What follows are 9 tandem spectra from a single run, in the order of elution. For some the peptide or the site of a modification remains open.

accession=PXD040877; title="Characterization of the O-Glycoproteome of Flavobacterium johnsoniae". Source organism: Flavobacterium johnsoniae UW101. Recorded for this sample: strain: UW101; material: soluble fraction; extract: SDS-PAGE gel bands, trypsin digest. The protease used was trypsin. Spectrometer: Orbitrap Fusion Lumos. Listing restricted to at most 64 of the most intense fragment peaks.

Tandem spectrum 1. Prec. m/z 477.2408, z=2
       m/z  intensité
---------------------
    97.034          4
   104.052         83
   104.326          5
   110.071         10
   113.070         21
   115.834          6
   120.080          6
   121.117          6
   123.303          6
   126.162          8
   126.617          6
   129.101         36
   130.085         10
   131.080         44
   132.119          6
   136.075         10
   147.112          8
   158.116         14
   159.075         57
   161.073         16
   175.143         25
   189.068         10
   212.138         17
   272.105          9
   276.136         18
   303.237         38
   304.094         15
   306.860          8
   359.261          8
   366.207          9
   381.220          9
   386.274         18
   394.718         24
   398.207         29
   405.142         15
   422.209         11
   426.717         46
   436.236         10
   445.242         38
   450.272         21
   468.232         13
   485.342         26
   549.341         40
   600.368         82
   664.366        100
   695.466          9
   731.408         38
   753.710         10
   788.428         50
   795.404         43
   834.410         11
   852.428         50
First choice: TGMDVM[Oxidation]K[Dimethyl]K
Chance of being right: 0.80
Also possible: TGMDVM[Oxidation]KK[Dimethyl] (0.10)
Peak annotations for the first candidate: y1 +K (147.112), y2 +K[Dimethyl] (303.237), y3 +M[Oxidation] (450.272), y4 +V (549.341), y5 +D (664.366), y6 +M (795.404), y6²⁺ (398.207), y7 +G (852.428), y7²⁺ (426.717), b2 +TG (159.075), b4 +MD (405.142), y1-H2O (129.101), y1-NH3 (130.085), y3-CH4SO (386.274), y4-CH4SO (485.342), y5-CH4SO (600.368), y6-CH4SO (731.408), y6-CH4SO²⁺ (366.207), y7-CH4SO (788.428), y7-H2O (834.410), y7-CH4SO²⁺ (394.718), b3-H2O (272.105), a2 (131.080), p-CH4SO²⁺ (445.242), p-H2O²⁺ (468.232), int. GM-CO (161.073), int. GM (189.068), int. GMD (304.094), Imm-M (104.052)

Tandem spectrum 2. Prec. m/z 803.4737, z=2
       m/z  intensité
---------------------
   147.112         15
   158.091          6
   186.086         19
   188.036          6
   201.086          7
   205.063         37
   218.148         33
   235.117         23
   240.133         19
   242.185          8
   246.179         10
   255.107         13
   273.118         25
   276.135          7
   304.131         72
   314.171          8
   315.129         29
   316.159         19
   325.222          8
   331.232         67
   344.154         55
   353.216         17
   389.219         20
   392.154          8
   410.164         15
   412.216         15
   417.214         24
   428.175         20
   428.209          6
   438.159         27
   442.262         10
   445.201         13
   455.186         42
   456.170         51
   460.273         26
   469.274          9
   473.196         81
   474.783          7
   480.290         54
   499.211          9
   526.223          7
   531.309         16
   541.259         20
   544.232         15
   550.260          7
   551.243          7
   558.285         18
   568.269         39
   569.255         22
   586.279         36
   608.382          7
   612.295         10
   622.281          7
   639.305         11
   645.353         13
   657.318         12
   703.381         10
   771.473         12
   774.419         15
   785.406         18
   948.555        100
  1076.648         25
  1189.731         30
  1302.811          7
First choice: not identified

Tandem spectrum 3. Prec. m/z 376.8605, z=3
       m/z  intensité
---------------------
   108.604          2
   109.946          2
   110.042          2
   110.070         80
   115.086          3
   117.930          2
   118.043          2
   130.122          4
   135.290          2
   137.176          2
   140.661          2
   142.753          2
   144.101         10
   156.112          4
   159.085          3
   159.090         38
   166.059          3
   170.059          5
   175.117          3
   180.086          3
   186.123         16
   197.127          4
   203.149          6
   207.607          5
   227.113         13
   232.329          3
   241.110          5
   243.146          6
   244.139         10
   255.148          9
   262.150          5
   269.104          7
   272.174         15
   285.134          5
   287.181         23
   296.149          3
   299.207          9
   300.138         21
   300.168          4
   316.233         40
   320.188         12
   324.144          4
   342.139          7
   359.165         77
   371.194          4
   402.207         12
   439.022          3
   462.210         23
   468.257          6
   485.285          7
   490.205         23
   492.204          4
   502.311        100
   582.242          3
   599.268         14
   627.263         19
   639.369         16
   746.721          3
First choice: SRDMHWLR[Dimethyl]
Chance of being right: 0.90
Peak annotations: y1 +R[Dimethyl] (203.149), y2 +L (316.233), y3 +W (502.311), y4 +H (639.369), y4²⁺ (320.188), b2 +SR (244.139), b3 +D (359.165), b3²⁺ (180.086), b4 +M (490.205), b5 +H (627.263), y1-NH3 (186.123), y2-NH3 (299.207), y3-NH3 (485.285), y3-NH3²⁺ (243.146), b2-NH3 (227.113), b3-NH3 (342.139), a4 (462.210), a5 (599.268), int. MH-CO (241.110), int. MH (269.104), int. WL-CO (272.174), int. HW-CO (296.149), int. WL (300.168), int. HW (324.144), Imm-H (110.070), Imm-W (159.090)

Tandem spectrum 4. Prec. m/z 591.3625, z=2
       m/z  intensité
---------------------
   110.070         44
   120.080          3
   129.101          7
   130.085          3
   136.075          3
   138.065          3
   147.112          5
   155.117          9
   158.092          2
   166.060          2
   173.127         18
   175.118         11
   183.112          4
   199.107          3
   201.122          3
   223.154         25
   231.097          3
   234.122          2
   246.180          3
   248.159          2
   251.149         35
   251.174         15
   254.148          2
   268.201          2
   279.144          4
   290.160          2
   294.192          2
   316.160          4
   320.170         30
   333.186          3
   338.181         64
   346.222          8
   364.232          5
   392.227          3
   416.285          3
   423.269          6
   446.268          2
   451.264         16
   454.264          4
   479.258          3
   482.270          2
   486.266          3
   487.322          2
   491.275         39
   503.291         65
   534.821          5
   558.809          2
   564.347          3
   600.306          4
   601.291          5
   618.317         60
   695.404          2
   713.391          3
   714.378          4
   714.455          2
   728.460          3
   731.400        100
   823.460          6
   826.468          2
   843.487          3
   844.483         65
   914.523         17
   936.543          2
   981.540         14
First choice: [Delta:H(2)C(2)]-IKADIQAGLVK
Chance of being right: 0.35
Peak annotations: y1 +K (147.112), y2 +V (246.180), y4 +GL (416.285), y5 +A (487.322), y7 +IQ (728.460), y8 +D (843.487), y9 +A (914.523), b2 +[Delta:H(2)C(2)]-IK (268.201), b4 +AD (454.264), b6 +IQ (695.404), b8 +AG (823.460), b9 +L (936.543), y1-H2O (129.101), y1-NH3 (130.085), y8-NH3 (826.468), b2-NH3 (251.174)

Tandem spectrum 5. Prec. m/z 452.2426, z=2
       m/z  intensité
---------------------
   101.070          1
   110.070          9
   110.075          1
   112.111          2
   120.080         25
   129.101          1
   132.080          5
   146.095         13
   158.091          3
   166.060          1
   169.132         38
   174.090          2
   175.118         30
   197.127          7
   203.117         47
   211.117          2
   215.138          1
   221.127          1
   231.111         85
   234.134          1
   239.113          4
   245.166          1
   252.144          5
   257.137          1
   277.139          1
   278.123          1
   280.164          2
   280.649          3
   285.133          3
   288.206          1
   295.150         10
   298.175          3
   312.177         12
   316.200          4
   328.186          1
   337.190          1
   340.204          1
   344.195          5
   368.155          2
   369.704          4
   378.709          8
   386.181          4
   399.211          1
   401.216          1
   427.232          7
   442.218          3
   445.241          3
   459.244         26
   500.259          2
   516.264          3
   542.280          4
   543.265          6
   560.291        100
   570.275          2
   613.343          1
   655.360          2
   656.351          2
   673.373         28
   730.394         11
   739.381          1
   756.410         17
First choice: [Delta:H(2)C(2)]-FGITFHR
Chance of being right: 0.45
Peak annotations: y1 +R (175.118), y2 +H (312.177), y3 +F (459.244), y4 +T (560.291), y4²⁺ (280.649), y5 +I (673.373), y5²⁺ (337.190), y6 +G (730.394), b1 +[Delta:H(2)C(2)]-F (174.090), b2 +G (231.111), b3 +I (344.195), b4 +T (445.241), y1-NH3 (158.091), y2-NH3 (295.150), y3-NH3 (442.218), y4-H2O (542.280), y4-NH3 (543.265), y5-H2O (655.360), y5-NH3 (656.351), y5-H2O²⁺ (328.186), b4-H2O (427.232), a1 (146.095), a2 (203.117), a3 (316.200), int. IT-H2O (197.127), int. IT (215.138), int. FH-CO (257.137), int. FH (285.133), int. TFH (386.181), Imm-H (110.070), Imm-F (120.080)

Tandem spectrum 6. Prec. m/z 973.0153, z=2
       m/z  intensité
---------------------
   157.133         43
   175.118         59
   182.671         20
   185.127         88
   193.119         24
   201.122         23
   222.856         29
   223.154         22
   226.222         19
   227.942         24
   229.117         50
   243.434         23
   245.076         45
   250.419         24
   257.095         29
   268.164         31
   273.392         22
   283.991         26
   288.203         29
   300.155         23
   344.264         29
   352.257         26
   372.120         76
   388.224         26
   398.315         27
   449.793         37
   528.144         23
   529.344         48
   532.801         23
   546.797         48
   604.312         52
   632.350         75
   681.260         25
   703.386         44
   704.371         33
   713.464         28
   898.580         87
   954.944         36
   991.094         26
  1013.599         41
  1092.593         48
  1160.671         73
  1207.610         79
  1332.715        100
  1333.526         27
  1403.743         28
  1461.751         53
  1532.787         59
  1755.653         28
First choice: ALVEAEGDFDK[Carbamidomethyl]AIQILR
Chance of being right: 0.75
Peak annotations: y1 +R (175.118), y2 +L (288.203), y4 +QI (529.344), y6 +AI (713.464), y7 +K[Carbamidomethyl] (898.580), y8 +D (1013.599), y9 +F (1160.671), y11 +GD (1332.715), y12 +E (1461.751), y13 +A (1532.787), b2 +AL (185.127), a2 (157.133), int. VEA (300.155)

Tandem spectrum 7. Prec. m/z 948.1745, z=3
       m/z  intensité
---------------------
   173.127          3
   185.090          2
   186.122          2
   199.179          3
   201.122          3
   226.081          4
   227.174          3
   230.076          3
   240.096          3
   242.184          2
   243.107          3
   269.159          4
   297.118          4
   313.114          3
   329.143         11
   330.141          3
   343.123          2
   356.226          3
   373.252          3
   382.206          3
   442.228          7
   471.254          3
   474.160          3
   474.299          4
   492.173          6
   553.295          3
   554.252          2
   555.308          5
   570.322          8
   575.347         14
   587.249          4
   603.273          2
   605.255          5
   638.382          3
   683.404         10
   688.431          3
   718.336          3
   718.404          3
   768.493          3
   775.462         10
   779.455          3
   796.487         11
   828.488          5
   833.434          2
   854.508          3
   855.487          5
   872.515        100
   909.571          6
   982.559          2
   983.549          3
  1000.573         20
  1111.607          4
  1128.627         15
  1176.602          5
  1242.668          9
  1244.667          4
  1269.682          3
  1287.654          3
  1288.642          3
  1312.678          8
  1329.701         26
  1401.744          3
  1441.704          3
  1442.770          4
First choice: LKNDVILISDTGMISNQQPSITTGLR[Dimethyl]
Chance of being right: 0.85
Peak annotations: y3 +GLR[Dimethyl] (373.252), y4 +T (474.299), y5 +T (575.347), y6 +I (688.431), y7 +S (775.462), y8 +P (872.515), y9 +Q (1000.573), y10 +Q (1128.627), y11 +N (1242.668), y12 +S (1329.701), b2 +LK (242.184), b3 +N (356.226), b4 +D (471.254), b5 +V (570.322), b6 +I (683.404), b7 +L (796.487), b8 +I (909.571), b12 (1269.682), y1-NH3 (186.122), y8-H2O (854.508), y8-NH3 (855.487), y9-H2O (982.559), y9-NH3 (983.549), y10-NH3 (1111.607), y12-NH3 (1312.678), b5-NH3 (553.295), b7-NH3 (779.455), b22-NH3²⁺ (1176.602), a7 (768.493), int. IS-CO (173.127), int. PS (185.090), int. IL-CO (199.179), int. IS (201.122), int. IL (227.174), int. ND (230.076), int. NQ (243.107), int. NDV (329.143), int. SNQ (330.141), int. NDVI (442.228)

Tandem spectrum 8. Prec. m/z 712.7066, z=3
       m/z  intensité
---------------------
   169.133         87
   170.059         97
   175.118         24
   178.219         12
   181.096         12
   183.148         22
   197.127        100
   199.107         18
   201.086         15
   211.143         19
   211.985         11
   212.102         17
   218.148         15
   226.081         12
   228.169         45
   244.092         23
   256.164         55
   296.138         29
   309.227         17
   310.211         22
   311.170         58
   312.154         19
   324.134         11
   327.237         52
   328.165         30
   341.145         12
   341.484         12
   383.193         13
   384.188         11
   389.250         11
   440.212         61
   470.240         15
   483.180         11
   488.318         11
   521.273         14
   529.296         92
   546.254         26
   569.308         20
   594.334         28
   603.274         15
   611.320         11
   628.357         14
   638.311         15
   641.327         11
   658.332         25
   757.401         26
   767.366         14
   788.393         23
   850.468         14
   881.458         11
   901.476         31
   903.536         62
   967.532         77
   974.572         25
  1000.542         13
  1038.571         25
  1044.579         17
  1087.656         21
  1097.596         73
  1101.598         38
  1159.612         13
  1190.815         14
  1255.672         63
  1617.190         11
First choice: [Delta:H(2)C(2)]-VANEPTFAELAPLVHNM[Oxidation]IK
Chance of being right: 0.90
Peak annotations: y4 (521.273), y5 +H (658.332), y6 +V (757.401), y8 +PL (967.532), y9 +A (1038.571), b2 +[Delta:H(2)C(2)]-VA (197.127), b3 +N (311.170), b4 +E (440.212), b6 +PT (638.311), y5-CH4SO (594.334), y8-CH4SO (903.536), y9-CH4SO (974.572), y10-CH4SO (1087.656), b7-H2O (767.366), a2 (169.133), int. PLV (310.211), int. NEP (341.145), int. PTFAE (546.254)

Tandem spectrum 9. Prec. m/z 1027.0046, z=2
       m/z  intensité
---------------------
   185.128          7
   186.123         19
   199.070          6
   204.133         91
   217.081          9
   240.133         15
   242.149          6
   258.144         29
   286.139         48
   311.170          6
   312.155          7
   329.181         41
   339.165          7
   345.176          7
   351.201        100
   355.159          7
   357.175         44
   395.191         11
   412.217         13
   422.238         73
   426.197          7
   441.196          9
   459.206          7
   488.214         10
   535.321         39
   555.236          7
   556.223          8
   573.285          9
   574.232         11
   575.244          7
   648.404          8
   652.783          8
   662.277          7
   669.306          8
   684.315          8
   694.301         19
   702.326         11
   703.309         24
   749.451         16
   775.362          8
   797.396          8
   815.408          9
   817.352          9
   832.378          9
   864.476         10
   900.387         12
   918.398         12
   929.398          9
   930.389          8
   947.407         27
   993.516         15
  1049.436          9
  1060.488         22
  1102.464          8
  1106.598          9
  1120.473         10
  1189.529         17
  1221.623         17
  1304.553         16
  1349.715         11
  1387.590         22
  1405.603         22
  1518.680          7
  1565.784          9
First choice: N[Deamidated]GIAMSEKDIEDTILAFGK
Chance of being right: 0.98
Peak annotations: y2 +GK (204.133), y3 +F (351.201), y4 +A (422.238), y5 +L (535.321), y6 +I (648.404), y7 +T (749.451), y8 +D (864.476), y9 +E (993.516), y10 +I (1106.598), y11 +D (1221.623), y12 +K (1349.715), y14 +SE (1565.784), b3 +N[Deamidated]GI (286.139), b4 +A (357.175), b5 +M (488.214), b6 +S (575.244), b8 +EK (832.378), b9 +D (947.407), b10 +I (1060.488), b11 +E (1189.529), b12 +D (1304.553), b12²⁺ (652.783), b13 +T (1405.603), b13²⁺ (703.309), b14 +I (1518.680), y2-H2O (186.123), b4-H2O (339.165), b9-H2O (929.398), b9-NH3 (930.389), b13-H2O (1387.590), b13-H2O²⁺ (694.301), a3 (258.144), a4 (329.181), int. IA (185.128), int. SE-H2O (199.070), int. SE (217.081), int. GIA (242.149), int. SEK (345.176), int. IEDT (459.206)